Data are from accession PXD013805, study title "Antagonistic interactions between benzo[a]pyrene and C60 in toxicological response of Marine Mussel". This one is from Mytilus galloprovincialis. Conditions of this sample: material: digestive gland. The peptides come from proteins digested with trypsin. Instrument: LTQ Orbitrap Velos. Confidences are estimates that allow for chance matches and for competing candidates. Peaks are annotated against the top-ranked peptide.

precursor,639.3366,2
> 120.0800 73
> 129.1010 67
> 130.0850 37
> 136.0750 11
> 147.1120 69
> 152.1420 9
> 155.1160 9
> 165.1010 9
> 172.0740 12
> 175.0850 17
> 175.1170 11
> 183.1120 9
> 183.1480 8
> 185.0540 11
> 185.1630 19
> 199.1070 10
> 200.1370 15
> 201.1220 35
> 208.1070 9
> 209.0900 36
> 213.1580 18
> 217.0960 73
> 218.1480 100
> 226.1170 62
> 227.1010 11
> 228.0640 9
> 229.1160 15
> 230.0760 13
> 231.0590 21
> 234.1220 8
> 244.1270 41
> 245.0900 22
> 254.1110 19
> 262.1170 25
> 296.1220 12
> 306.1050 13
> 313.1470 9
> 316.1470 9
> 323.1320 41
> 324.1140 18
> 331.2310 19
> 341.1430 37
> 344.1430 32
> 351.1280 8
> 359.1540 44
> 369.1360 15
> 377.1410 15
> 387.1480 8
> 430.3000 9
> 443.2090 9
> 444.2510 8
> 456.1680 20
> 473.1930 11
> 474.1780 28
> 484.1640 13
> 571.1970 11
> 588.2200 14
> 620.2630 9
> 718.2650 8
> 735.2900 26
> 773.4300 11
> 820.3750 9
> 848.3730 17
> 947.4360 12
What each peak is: 147.1120 = y1 +K; 218.1480 = y2 +A; 331.2310 = y3 +I; 430.3000 = y4 +V; 773.4300 = y7 +DDI; 262.1170 = b2 +FN; 377.1410 = b3 +D; 620.2630 = b5 +KD; 735.2900 = b6 +D; 848.3730 = b7 +I; 947.4360 = b8 +V; 129.1010 = y1-H2O; 130.0850 = y1-NH3; 200.1370 = y2-H2O; 201.1220 = y2-NH3; 245.0900 = b2-NH3; 718.2650 = b6-NH3; 234.1220 = a2; 820.3750 = a7; 344.1430 = int(DDI); 359.1540 = int(DKD); 443.2090 = int(DDIV); 473.1930 = int(NDKD); 474.1780 = int(DKDD); 120.0800 = imm. F
Leading candidate: FNDKDDIVIAK
Probability: 99%
Monoisotopic mass: 1276.6663 Da
Share of listed intensity explained: 50%
Bonds covered: 9 of 10
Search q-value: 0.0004
Neutral mass: 1276.659 Da
Order taken from the database: F1-N2